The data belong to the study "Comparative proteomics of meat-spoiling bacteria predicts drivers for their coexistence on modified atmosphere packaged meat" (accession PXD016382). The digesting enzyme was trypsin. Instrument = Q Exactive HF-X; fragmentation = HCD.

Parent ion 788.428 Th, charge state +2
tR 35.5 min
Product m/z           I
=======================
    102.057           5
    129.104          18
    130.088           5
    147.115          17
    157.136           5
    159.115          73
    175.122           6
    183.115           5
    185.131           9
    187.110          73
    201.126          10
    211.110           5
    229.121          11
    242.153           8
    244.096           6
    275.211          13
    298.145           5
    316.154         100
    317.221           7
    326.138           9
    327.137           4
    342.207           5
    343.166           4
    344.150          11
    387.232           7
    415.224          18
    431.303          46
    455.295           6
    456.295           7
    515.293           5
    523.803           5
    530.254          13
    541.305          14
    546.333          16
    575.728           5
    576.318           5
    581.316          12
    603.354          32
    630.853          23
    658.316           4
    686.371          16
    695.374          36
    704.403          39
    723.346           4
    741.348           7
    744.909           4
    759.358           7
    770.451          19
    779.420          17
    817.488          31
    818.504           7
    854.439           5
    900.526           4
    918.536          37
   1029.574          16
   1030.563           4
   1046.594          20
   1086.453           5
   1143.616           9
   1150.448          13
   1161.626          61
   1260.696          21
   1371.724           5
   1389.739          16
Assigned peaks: 147.115: y1, 275.211: y2, 431.303: y4, 546.333: y5, 603.354: y6, 704.403: y7, 817.488: y8, 918.536: y9, 1046.594: y10, 523.803: y10++, 1161.626: y11, 581.316: y11++, 1260.696: y12, 630.853: y12++, 1389.739: y13, 695.374: y13++, 744.909: y14++, 187.110: b2, 316.154: b3, 415.224: b4, 530.254: b5, 658.316: b6, 759.358: b7, 129.104: y1-H2O, 130.088: y1-NH3, 900.526: y9-H2O, 1029.574: y10-NH3, 515.293: y10-NH3++, 1143.616: y11-H2O, 1371.724: y13-H2O, 686.371: y13-H2O++, 298.145: b3-H2O, 741.348: b7-H2O, 854.439: b8-H2O, 159.115: a2, 387.232: a4, 779.420: precursor-H2O++, 201.126: VE-CO internal, 211.110: VE-H2O internal, 229.121: VE internal, 244.096: DQ internal, 326.138: EVD-H2O internal, 343.166: VDQ internal, 344.150: EVD internal, 102.057: imm E
Suggested sequence: SVEVDQTLTGN[Deamidated]GVKK (high)
Explained intensity: 87% | Bonds covered: 13 of 14 | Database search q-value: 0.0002 | Source protein: Aldehyde-alcohol dehydrogenase (adhE, A0AB35G039) | Position in protein: 846-860 | Taxon: Leuconostoc gelidum | Stretches of unproven order: G12-V13